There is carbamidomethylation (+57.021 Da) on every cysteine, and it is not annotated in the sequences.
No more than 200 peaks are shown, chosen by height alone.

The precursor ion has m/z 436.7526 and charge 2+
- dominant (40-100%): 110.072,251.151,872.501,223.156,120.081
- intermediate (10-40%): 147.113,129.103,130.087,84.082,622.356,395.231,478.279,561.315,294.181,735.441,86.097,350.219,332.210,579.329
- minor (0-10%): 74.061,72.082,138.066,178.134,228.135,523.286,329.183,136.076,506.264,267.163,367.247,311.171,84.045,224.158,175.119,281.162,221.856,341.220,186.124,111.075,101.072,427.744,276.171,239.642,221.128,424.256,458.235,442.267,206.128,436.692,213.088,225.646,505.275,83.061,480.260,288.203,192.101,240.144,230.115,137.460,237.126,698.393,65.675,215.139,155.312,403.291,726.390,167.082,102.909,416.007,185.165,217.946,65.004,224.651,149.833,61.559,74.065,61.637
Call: HLVQTFK
Conf.: almost certain
Close rivals: none
Molecular formula: C41H65N11O10
Monoisotopic mass: 871.4916 Da
Error: -1.1 ppm
Matched intensity: 89%
Cleavages seen: 6 of 6
Order not shown by the fragments: none
Peak identities: 110.072: immonium H | 251.151: b2 | 872.501: precursor | 223.156: a2 | 120.081: immonium F | 147.113: y1 | 129.103: y1-H2O | 130.087: y1-NH3 | 84.082: immonium K-NH3 | 622.356: y5 | 395.231: y3 | 478.279: b4 | 561.315: b5-H2O | 294.181: y2 | 735.441: y6 | 86.097: immonium L/I | 350.219: b3 | 332.210: b3-H2O | 579.329: b5 | 74.061: immonium T | 72.082: immonium V | 228.135: internal VQ | 523.286: y4 | 329.183: internal VQT | 506.264: y4-NH3 | 311.171: internal VQT-H2O | 84.045: immonium Q-NH3 | 224.158: a2 13C | 281.162: b5-H2O²⁺ | 341.220: internal LVQ | 111.075: immonium H 13C | 101.072: immonium Q | 427.744: precursor-H2O²⁺ | 276.171: y2-H2O | 239.642: b4²⁺ | 442.267: internal LVQT | 505.275: y4-H2O | 230.115: internal QT | 726.390: b6

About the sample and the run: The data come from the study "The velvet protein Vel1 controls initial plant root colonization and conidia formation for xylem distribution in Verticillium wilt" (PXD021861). Sampled organism(s): Verticillium dahliae JR2. Conditions of this sample: strain: JR2; material: mycelium; medium: potato dextrose medium; time: 72 h growth; extract: GFP-Trap affinity pull-down. Proteins were digested with trypsin. These spectra were measured on Q Exactive HF. Note that fragments of known charge are reported as if singly charged.